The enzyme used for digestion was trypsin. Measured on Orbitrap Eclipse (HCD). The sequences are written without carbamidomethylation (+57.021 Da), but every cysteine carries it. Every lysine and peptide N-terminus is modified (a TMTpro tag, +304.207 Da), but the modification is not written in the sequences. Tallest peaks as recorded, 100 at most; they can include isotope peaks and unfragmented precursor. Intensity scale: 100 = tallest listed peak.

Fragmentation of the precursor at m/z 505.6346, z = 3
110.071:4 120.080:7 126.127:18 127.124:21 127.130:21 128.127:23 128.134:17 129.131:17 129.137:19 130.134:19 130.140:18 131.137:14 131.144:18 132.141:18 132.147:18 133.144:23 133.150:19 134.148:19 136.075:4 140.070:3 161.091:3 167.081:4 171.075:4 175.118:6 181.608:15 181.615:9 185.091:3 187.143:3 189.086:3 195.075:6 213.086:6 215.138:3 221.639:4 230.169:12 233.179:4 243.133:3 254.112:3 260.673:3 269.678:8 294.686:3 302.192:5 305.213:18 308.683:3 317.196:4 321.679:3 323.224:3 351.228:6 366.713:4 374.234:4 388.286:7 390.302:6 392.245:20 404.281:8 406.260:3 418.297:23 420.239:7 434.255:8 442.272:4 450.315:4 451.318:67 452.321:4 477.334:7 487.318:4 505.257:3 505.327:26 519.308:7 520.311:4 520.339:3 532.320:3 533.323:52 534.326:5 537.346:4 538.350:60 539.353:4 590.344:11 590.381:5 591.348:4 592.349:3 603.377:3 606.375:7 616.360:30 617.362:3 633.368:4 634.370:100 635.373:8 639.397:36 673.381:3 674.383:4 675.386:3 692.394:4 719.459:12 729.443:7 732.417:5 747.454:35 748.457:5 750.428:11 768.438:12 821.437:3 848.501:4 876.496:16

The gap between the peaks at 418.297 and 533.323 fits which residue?
They sit 115.026 apart, and that matches aspartate (D) (residue mass 115.027).

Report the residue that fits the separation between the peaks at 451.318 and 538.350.
The spacing of 87.032 matches serine (S), whose residue mass is 87.032.

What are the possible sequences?
LDTLETSK [confident]

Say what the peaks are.
126.127 -> reporter ion | 127.124 -> reporter ion | 127.130 -> reporter ion | 128.127 -> reporter ion | 128.134 -> reporter ion | 129.131 -> reporter ion | 129.137 -> reporter ion | 130.134 -> reporter ion | 130.140 -> reporter ion | 131.137 -> reporter ion | 131.144 -> reporter ion | 132.141 -> reporter ion | 132.147 -> reporter ion | 133.144 -> reporter ion | 133.150 -> reporter ion | 134.148 -> reporter ion | 161.091 -> int TS-28 | 171.075 -> int TS-18 | 187.143 -> int TL-28 | 189.086 -> int TS | 215.138 -> int TL | 243.133 -> int LE | 260.673 -> y2-18^2 | 269.678 -> y2^2 | 305.213 -> cleaved tag | 390.302 -> a1 | 418.297 -> b1 | 451.318 -> y1 | 452.321 -> y1 13C | 520.339 -> y2-18 | 533.323 -> b2 | 534.326 -> b2 13C | 538.350 -> y2 | 539.353 -> y2 13C | 606.375 -> a3 | 616.360 -> b3-18 | 617.362 -> b3-18 13C | 634.370 -> b3 | 635.373 -> b3 13C | 639.397 -> y3 | 719.459 -> a4 | 729.443 -> b4-18 | 747.454 -> b4 | 748.457 -> b4 13C | 750.428 -> y4-18 | 768.438 -> y4 | 848.501 -> a5 | 876.496 -> b5

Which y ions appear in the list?
y1, y2, y3 and y4.

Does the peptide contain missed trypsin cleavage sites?
None.

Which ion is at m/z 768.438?
The ion y4 gives the peak at m/z 768.438; it corresponds to the last 4 residues (ETSK), charge 1+.